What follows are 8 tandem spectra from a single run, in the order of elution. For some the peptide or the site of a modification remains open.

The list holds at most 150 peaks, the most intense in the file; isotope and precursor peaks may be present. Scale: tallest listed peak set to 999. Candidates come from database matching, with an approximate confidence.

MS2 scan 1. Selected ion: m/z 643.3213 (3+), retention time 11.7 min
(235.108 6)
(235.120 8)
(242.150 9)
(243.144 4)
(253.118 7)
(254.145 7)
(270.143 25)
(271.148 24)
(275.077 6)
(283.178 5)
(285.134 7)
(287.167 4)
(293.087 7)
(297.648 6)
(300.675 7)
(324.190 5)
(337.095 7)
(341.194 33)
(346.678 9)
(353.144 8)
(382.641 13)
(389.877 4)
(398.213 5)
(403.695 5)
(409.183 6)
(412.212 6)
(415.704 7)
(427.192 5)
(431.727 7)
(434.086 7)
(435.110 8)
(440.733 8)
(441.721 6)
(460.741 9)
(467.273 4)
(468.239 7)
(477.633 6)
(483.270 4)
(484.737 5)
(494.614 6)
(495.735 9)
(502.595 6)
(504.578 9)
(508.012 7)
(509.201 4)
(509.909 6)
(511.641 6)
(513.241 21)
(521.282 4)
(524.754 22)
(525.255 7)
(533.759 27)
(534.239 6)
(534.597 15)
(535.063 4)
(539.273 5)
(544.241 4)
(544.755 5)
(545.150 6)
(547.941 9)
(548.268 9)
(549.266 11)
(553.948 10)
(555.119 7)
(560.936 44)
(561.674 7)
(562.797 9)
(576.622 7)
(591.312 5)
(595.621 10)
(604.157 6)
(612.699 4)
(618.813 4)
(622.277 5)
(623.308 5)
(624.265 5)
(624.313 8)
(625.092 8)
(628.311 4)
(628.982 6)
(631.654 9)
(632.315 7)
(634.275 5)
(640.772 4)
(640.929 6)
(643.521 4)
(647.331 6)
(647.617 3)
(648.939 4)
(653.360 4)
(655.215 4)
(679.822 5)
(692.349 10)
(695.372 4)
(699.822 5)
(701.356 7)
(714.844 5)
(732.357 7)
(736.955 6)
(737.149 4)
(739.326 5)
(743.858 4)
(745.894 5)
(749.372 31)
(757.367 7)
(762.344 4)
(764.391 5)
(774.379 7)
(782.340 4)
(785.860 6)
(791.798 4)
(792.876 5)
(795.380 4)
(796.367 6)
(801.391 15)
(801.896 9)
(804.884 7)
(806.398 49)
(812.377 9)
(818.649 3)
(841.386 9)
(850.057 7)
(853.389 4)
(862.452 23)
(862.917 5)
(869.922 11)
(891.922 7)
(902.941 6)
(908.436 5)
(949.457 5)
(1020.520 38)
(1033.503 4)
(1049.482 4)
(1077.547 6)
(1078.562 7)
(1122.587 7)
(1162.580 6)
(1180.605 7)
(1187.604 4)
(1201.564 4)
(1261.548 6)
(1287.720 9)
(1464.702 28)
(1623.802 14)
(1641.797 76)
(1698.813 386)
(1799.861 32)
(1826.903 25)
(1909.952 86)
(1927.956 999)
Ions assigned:
y3 +HGK	341.194
y6 +HVD	692.349
y6²⁺	346.678
y7 +G	749.372
y8 +I	862.452
y8²⁺	431.727
y10 +GT	1020.520
y15	1641.797
y16 +K[Carbamidomethyl]	1826.903
b2 +TK[Carbamidomethyl]	287.167
b4 +PH	521.282
b7 +C[Carbamidomethyl]NI	908.436
b9²⁺ +GT	533.759
b11²⁺ +IG	618.813
b15²⁺	862.917
y15-H2O	1623.802
b2-NH3	270.143
b9-NH3	1049.482
b9-H2O²⁺	524.754
b10-NH3	1162.580
parent	1927.956
b9-H2O²⁺ iso1	525.255
Plausible peptides:
#1 TK[Carbamidomethyl]PHC[Carbamidomethyl]NIGTIGHVDHGK, tentative
#2 TKPH[Carbamidomethyl]C[Carbamidomethyl]NIGTIGHVDHGK, speculative
#3 [Carbamidomethyl]-TKPHC[Carbamidomethyl]NIGTIGHVDHGK, speculative

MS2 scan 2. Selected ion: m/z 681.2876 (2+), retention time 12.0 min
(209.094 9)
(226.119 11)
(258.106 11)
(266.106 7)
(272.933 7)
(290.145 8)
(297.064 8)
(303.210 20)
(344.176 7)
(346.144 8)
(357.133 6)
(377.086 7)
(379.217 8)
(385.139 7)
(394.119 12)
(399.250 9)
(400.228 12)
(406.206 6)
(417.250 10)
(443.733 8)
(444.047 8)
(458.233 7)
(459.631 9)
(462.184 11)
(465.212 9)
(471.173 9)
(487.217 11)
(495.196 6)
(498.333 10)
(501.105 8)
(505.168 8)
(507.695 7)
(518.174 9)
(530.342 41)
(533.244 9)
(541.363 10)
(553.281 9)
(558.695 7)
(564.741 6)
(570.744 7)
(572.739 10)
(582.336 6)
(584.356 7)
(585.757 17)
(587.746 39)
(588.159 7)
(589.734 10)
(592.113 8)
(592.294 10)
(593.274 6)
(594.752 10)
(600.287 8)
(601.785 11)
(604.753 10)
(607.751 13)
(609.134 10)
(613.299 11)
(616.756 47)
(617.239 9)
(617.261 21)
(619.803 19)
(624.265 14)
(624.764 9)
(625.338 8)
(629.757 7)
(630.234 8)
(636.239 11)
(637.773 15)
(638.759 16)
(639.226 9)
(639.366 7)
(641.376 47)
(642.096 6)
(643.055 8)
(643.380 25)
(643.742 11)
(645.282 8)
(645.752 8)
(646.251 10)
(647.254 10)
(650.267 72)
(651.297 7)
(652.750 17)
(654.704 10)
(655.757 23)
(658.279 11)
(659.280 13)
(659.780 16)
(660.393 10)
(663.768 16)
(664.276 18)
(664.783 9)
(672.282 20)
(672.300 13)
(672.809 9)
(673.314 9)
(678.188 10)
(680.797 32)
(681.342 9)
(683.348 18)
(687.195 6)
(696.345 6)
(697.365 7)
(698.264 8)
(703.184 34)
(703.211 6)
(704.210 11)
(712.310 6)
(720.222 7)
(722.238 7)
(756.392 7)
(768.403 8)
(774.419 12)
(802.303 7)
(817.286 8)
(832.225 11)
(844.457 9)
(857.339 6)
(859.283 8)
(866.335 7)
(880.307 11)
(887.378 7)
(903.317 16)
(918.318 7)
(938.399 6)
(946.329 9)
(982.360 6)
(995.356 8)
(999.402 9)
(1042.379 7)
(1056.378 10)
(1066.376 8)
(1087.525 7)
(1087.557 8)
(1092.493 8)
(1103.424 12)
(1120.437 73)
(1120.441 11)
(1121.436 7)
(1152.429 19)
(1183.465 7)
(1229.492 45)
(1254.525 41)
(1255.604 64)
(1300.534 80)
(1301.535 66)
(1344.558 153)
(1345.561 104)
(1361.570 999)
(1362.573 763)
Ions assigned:
y2 +KR	303.210
y3 +N	417.250
y4 +I	530.342
y6 +DE	774.419
y9²⁺ +KYE[Cation:Fe]	624.265
b3 +NKY	406.206
b4 +E[Cation:Fe]	588.159
b5 +D	703.184
b6 +E	832.225
y3-NH3	400.228
y5-H2O	641.376
y6-H2O	756.392
y9-H2O	1229.492
b2-NH3	226.119
parent-H2O²⁺	672.282
y9²⁺ iso1	624.764
Plausible peptides:
#1 NKYEDEINKR plus an iron(III) ion in place of three protons (+52.911 Da), site not determined, tentative

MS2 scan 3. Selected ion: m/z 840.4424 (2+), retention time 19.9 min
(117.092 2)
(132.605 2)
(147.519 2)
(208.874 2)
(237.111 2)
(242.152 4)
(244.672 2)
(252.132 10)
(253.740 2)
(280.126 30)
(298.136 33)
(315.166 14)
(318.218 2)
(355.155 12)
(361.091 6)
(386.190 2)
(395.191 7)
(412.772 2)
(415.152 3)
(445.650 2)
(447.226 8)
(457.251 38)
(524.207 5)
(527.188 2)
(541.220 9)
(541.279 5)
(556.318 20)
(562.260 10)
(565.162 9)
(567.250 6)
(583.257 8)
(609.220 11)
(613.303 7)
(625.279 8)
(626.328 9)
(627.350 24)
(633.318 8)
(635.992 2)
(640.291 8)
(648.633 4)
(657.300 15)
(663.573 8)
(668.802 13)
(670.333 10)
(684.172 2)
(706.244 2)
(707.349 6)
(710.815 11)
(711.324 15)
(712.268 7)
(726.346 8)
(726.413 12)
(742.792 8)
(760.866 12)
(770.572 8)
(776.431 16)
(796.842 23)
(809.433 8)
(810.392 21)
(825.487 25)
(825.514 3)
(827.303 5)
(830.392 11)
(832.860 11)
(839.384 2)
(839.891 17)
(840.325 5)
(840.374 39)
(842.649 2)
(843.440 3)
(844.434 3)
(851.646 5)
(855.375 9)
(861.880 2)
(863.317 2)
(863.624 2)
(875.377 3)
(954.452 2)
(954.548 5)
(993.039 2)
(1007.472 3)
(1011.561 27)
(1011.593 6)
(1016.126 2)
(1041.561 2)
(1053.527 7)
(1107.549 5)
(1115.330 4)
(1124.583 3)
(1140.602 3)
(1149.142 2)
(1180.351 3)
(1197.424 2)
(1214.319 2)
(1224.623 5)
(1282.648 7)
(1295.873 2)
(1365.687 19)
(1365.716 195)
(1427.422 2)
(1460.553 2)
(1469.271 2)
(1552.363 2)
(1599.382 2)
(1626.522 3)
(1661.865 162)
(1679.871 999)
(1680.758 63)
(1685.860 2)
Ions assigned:
y5	457.251
y6 +V	556.318
y7 +A	627.350
y8 +V	726.413
y9 +V	825.487
y10 +E	954.548
y11 +G	1011.561
y12 +E	1140.602
y14 +PQ	1365.716
b2 +EK[Carbamidomethyl]	315.166
b6	726.346
b7 +E	855.375
b8 +V	954.452
b9 +V	1053.527
y13-NH3²⁺	626.328
b2-NH3	298.136
b3-NH3	395.191
b10-NH3	1107.549
parent	1679.871
internal-PQEGEV	640.291
Plausible peptides:
#1 EK[Carbamidomethyl]PQEGEVVAVGPGAR, speculative
#2 [Carbamidomethyl]-EKPQEGEVVAVGPGAR, speculative

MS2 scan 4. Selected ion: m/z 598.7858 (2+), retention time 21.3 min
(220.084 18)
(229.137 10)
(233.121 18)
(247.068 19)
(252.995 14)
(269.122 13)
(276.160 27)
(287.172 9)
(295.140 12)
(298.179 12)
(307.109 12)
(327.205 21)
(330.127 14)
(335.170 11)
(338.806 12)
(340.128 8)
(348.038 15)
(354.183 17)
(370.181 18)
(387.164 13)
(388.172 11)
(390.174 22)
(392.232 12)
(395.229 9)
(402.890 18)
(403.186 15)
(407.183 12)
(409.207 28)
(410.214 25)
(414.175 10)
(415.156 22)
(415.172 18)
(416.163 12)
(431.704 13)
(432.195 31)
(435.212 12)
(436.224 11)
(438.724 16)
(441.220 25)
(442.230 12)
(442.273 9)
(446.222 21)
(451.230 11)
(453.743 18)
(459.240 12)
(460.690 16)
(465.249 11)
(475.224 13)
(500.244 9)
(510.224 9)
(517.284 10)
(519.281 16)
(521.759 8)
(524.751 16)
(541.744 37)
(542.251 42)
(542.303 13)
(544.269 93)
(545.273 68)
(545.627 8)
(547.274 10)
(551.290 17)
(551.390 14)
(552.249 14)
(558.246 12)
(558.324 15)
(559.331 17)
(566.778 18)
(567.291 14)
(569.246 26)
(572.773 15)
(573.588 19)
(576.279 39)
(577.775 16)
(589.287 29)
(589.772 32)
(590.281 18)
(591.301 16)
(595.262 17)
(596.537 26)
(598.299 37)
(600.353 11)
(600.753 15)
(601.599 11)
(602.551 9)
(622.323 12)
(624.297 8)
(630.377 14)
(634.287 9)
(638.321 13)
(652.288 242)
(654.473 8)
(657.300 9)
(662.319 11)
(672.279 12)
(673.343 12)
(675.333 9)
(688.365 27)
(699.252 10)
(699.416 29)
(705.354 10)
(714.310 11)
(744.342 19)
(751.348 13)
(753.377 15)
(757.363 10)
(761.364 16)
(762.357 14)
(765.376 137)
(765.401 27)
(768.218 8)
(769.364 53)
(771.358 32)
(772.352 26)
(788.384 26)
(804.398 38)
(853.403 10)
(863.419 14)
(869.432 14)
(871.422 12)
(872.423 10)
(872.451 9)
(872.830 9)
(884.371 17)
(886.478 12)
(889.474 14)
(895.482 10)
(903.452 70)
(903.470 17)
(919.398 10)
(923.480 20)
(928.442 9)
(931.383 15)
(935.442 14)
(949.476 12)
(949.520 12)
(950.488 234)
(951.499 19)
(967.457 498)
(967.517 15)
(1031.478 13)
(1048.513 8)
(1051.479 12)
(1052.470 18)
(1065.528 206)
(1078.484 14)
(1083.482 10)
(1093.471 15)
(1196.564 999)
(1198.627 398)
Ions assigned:
y3 +FDK	409.207
y5 +AD	595.262
y6 +G	652.288
y7 +I	765.376
y8 +K[Carbamidomethyl]	950.488
y9 +D	1065.528
b3 +MDK[Carbamidomethyl]	432.195
b6 +IGA	673.343
b8 +DF	935.442
y6-H2O	634.287
y9-NH3	1048.513
y9-NH3²⁺	524.751
b3-H2O	414.175
b3-NH3	415.172
parent-H2O²⁺	589.772
parent-NH3²⁺	590.281
parent	1196.564
y8 iso1	951.499
Plausible peptides:
#1 MDK[Carbamidomethyl]IGADFDK, fair

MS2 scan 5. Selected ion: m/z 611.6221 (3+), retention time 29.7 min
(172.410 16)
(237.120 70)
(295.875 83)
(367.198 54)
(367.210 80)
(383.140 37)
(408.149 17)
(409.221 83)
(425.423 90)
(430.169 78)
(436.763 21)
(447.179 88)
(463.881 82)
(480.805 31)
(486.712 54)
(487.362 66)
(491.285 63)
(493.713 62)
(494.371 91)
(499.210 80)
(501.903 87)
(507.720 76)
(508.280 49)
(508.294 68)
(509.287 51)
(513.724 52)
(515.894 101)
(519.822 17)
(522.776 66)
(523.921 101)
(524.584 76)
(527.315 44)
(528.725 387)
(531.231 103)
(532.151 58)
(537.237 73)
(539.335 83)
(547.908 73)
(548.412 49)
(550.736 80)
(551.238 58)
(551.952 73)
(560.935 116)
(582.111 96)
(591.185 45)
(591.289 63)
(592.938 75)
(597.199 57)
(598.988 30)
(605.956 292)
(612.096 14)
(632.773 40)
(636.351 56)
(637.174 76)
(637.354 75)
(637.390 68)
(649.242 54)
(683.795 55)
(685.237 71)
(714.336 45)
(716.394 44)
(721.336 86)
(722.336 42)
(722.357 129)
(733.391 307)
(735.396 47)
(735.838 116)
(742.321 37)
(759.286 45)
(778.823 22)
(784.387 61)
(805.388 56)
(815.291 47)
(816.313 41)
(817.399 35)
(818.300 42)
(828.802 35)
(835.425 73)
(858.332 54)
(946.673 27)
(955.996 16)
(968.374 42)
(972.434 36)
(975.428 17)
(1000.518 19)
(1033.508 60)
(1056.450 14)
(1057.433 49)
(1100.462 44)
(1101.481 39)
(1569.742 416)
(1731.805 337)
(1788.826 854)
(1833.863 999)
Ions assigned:
y3 +AYR	409.221
y4 +V	508.294
y5 +Q	636.351
y6 +P	733.391
y6²⁺	367.198
y15	1731.805
b7²⁺	430.169
b8²⁺ +I	486.712
b10 +GA	1100.462
b10²⁺	550.736
a2	237.120
parent-NH3³⁺	605.956
b10²⁺ iso1	551.238
Plausible peptides:
#1 TYKVEANIGAPQVAYR with an iron(III) ion in place of three protons (+52.911 Da); the site is not settled, tentative

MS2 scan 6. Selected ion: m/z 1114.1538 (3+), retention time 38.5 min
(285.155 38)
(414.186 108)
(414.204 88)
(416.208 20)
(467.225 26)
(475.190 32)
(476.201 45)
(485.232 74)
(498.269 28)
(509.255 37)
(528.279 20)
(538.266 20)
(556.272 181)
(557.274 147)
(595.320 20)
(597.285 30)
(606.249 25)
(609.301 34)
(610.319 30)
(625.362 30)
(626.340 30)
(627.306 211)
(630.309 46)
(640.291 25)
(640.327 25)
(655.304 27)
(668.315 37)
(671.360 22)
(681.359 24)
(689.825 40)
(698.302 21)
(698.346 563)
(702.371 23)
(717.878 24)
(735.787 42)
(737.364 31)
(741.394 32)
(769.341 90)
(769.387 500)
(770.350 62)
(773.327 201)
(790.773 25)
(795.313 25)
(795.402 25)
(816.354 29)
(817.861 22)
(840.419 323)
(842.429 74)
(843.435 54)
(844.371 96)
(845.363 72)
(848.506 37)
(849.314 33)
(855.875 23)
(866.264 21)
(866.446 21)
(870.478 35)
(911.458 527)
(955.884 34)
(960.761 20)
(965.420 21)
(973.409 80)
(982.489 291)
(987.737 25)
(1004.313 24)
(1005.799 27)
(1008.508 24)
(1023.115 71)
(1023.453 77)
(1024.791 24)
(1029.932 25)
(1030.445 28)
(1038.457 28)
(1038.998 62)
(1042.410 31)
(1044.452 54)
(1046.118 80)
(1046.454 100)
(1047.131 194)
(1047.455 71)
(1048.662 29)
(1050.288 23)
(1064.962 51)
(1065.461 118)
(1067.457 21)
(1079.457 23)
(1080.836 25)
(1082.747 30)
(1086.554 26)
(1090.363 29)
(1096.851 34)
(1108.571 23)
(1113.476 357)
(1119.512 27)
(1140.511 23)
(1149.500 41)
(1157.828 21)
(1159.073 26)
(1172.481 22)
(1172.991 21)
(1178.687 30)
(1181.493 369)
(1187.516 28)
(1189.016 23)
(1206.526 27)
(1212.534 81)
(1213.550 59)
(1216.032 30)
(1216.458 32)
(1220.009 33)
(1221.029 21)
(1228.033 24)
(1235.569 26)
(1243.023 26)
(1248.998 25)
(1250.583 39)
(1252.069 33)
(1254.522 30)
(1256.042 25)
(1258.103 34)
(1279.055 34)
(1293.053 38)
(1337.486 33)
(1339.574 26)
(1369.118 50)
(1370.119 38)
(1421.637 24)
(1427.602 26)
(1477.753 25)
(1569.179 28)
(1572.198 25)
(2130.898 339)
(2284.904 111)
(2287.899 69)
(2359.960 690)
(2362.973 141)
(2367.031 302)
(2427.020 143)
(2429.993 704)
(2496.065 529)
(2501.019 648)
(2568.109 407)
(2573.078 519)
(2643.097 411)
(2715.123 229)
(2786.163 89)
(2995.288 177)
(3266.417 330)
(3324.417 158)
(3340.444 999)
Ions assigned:
y5	476.201
y8 +PAE	773.327
y9 +A	844.371
y10 +E	973.409
y11 +A	1044.452
y13 +PA	1212.534
y25	2429.993
y26 +A	2501.019
y28 +AA	2643.097
b4	285.155
b5 +E	414.204
b6 +A	485.232
b7 +A	556.272
b8 +A	627.306
b9 +A	698.346
b10 +A	769.387
b11 +A	840.419
b12 +A	911.458
b13 +A	982.489
b29	2568.109
b6-H2O	467.225
b7-H2O	538.266
b8-H2O	609.301
a7	528.279
a10	741.394
parent	3340.444
Plausible peptides:
#1 AAAAEAAAAAAAAPAVEEAPAEEAPAAEAPAEEAAEG + an iron(III) ion in place of three protons (+52.911 Da) (site open), tentative

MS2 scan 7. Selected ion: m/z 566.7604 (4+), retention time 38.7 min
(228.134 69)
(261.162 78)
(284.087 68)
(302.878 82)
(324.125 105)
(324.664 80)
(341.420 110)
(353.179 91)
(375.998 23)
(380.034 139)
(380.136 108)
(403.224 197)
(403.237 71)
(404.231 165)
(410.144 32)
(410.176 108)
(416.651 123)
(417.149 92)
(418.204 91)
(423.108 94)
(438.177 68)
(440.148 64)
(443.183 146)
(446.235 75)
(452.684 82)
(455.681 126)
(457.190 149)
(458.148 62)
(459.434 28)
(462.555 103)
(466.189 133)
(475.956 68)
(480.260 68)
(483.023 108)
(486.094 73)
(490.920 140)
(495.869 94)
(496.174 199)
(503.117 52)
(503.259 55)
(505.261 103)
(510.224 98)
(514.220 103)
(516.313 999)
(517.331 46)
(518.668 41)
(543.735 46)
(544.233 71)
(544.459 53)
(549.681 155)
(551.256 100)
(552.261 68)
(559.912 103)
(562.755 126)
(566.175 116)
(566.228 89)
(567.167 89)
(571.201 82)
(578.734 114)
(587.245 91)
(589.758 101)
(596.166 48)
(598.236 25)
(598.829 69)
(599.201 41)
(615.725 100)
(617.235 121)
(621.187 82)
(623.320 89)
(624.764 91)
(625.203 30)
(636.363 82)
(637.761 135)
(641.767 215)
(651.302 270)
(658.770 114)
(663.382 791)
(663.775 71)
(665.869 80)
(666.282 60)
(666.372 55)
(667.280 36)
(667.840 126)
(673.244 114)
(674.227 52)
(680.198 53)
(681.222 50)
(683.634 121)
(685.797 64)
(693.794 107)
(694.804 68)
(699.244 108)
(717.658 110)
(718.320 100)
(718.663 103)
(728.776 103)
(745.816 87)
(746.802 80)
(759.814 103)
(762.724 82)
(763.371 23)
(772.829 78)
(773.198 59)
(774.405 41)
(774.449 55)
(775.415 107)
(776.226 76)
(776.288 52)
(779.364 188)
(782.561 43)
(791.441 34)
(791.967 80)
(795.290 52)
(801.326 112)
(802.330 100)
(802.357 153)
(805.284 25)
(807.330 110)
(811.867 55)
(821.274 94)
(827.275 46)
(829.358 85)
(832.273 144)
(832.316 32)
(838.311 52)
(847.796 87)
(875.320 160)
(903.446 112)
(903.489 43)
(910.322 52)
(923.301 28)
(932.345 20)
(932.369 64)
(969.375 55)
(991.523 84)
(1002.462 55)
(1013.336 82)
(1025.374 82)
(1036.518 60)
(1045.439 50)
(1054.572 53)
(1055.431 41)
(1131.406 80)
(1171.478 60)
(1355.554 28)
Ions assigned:
y4	403.224
y5 +I	516.313
y6 +F	663.382
y7 +Q	791.441
y9²⁺ +NE[Cation:Fe]	544.233
y12²⁺ +LEG	693.794
y19³⁺	717.658
b5	551.256
b7 +ID	779.364
b9 +VL	991.523
b14²⁺	801.326
y7-NH3	774.405
b13-NH3²⁺	728.776
internal-QFIN	503.259
b5 iso1	552.261
Plausible peptides:
#1 LGEHNIDVLEGNEQFINAAK plus an iron(III) ion in place of three protons (+52.911 Da), site not determined, tentative

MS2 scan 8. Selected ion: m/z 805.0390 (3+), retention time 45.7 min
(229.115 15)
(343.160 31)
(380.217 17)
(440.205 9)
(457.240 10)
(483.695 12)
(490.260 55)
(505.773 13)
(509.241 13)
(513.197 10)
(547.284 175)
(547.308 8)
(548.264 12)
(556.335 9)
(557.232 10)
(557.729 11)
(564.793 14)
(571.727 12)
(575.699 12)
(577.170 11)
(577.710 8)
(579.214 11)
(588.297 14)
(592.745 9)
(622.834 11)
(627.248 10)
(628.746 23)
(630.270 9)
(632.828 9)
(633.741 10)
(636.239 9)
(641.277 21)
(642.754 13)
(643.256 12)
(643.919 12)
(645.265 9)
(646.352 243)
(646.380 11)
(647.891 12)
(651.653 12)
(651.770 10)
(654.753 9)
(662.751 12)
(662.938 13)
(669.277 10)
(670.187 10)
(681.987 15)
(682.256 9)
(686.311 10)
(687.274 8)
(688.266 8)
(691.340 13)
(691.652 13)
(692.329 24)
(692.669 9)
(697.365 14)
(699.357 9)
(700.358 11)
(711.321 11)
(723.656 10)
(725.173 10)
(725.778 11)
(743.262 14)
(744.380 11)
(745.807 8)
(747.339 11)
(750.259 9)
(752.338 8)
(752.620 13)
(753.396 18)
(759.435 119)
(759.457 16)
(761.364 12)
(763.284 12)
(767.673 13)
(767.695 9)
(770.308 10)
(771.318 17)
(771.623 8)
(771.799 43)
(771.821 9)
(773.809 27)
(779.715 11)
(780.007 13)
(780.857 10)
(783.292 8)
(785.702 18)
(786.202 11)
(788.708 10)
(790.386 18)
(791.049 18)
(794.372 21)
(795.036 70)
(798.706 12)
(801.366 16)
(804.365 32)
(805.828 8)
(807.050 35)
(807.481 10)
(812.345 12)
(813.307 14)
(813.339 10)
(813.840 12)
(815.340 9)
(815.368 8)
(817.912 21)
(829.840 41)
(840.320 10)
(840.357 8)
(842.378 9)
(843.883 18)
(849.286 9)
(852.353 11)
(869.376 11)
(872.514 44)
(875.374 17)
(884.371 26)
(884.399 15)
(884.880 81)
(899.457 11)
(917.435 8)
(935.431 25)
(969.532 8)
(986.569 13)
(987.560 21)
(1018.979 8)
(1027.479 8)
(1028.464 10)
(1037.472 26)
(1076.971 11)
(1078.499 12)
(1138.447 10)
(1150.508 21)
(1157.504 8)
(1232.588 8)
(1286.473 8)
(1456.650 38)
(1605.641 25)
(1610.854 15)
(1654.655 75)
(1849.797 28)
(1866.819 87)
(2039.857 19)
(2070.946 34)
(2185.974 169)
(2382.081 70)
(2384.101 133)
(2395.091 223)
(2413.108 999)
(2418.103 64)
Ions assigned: none
Plausible peptides: no confident match

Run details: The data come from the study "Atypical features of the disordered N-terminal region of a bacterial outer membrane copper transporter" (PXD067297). Source species: Caulobacter vibrioides NA1000. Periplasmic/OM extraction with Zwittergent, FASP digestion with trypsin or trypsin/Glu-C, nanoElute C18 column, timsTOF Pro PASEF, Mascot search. Experimental condition: strain: NA1000; medium: PYE. Proteins were subjected to digestion with trypsin. MS instrument: timsTOF Pro.